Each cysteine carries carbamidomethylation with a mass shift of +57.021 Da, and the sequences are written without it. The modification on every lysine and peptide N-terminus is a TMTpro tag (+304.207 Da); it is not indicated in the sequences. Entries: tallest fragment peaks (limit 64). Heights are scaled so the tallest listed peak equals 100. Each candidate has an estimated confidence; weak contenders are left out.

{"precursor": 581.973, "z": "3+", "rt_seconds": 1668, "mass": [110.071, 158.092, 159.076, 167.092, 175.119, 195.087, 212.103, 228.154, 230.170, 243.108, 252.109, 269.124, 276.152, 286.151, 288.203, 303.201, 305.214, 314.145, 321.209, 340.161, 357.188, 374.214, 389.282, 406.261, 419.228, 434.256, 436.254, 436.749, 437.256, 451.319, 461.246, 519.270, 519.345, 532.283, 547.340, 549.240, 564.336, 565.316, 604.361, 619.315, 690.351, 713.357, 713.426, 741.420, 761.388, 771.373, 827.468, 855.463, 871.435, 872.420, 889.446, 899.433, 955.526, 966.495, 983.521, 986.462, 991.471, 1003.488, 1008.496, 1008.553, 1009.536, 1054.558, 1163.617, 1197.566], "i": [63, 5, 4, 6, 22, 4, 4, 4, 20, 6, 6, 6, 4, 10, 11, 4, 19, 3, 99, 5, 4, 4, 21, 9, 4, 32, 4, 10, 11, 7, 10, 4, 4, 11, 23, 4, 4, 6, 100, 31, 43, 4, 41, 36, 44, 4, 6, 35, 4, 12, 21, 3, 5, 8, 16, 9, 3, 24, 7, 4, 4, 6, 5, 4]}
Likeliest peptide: ELGHNQAASASAQR
Posterior probability: 99%
Modifications: only the fixed ones | Intensity explained: 73% | Backbone bonds with an ion: 12 of 13 | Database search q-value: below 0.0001 | From protein: Nuclear mitotic apparatus protein 1 (Numa1, E9Q7G0) | Taxon: Mus musculus | Neutral mass: 1742.897 Da
Annotation:
175.119 → y1
374.214 → y3
461.246 → y4
532.283 → y5
619.315 → y6
690.351 → y7
761.388 → y8
889.446 → y9
1003.488 → y10
1197.566 → y12
434.256 → b1
547.340 → b2
604.361 → b3
741.420 → b4
855.463 → b5
983.521 → b6
1054.558 → b7
158.092 → y1-NH3
286.151 → y2-NH3
357.188 → y3-NH3
871.435 → y9-H2O
872.420 → y9-NH3
986.462 → y10-NH3
419.228 → b5-H2O++
966.495 → b6-NH3
519.270 → b7-NH3++
406.261 → a1
519.345 → a2
713.426 → a4
827.468 → a5
955.526 → a6
159.076 → internal AS
167.092 → internal GH-CO
195.087 → internal GH
243.108 → internal NQ
252.109 → internal HN
314.145 → internal NQA
110.071 → imm H
305.214 → intact tag

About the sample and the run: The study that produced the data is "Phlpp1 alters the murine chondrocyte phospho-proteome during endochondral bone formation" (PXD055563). Organism of origin: Mus musculus. The sample: material: chondrocytes; extract: total protein (unenriched); fraction: 05. Proteins were cut into peptides with trypsin. Instrument | Orbitrap Fusion Lumos.